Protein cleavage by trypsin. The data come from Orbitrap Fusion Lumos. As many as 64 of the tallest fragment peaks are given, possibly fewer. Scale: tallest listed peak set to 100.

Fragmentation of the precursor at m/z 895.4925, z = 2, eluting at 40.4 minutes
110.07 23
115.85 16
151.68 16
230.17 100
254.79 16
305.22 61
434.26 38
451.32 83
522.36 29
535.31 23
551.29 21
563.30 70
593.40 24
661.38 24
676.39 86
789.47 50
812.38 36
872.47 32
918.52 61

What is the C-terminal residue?
Residue: lysine (K).

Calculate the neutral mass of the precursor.
Multiplying (m/z − 1.00728) by 2 gives a neutral mass of 1788.970 Da.

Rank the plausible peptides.
(+304.21)-EELLEYEEK(+304.21), 0.99

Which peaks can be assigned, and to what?
b3 676.39, y1 451.32, b2 563.30, intact tag 305.22, b5 918.52, b4 789.47, b1 434.26, y4 872.47, a2 535.31